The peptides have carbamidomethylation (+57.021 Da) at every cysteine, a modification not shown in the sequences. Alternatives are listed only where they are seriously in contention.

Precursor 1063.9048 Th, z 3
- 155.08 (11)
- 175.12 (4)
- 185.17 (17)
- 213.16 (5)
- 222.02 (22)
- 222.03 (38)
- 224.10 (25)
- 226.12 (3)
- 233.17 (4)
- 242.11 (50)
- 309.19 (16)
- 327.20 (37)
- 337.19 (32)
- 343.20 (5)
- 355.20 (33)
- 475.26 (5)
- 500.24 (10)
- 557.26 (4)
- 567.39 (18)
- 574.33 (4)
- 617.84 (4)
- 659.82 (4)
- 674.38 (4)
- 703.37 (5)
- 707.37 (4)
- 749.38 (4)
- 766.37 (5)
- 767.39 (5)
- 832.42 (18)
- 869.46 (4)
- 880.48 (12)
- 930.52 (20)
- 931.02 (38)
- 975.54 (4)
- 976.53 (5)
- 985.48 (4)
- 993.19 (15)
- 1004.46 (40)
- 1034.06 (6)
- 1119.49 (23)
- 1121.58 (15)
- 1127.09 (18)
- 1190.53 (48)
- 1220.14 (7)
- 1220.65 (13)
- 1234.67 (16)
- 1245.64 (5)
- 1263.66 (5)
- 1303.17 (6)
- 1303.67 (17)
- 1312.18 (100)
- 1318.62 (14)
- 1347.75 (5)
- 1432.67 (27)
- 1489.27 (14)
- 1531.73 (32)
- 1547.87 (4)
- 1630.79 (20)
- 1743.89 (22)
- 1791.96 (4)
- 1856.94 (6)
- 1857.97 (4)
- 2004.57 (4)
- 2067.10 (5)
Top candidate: IVPGSLPSSVEGPIILVVNKADGDEEVTAAGR
How sure: 0.99
Other candidates: n/a
Molecular formula: C139H233N37O48
Calculated mass: 3188.6929 Da
Precursor mass error: -0.1 ppm
Matched intensity: 66%
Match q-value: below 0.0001
Protein match: CBM20 domain-containing protein (KK1_008264, A0A151U892)
Neutral mass: 3188.693 Da
Order taken from the database: I1-V2, P3-L6, S9-V10, E11-G12, G23-D24, T28-G31
Interpreted peaks:
m/z 155.08: int PG
m/z 175.12: y1
m/z 185.17: a2
m/z 213.16: b2
m/z 224.10: int PGS-H2O
m/z 242.11: int PGS
m/z 343.20: int VTAA
m/z 355.20: int PGSL
m/z 475.26: y5
m/z 500.24: int PSSVE
m/z 557.26: int PSSVEG
m/z 574.33: y6
m/z 659.82: y13^2
m/z 703.37: y7
m/z 766.37: y15^2
m/z 832.42: y8
m/z 976.53: y19-H2O^2
m/z 993.19: y30^3
m/z 1004.46: y10
m/z 1034.06: y20^2
m/z 1119.49: y11
m/z 1127.09: y22^2
m/z 1190.53: y12
m/z 1220.14: y24^2
m/z 1220.65: b13
m/z 1263.66: y25^2
m/z 1303.17: y26-H2O^2
m/z 1303.67: y26-NH3^2
m/z 1312.18: y26^2
m/z 1318.62: y13
m/z 1432.67: y14
m/z 1489.27: y30^2
m/z 1531.73: y15
m/z 1630.79: y16
m/z 1743.89: y17
m/z 2067.10: y20

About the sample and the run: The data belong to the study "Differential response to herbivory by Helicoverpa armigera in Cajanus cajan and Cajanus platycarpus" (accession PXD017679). Species sampled: Cajanus cajan. The sample: material: leaf. The peptides come from proteins digested with trypsin. Data acquired on Q Exactive HF.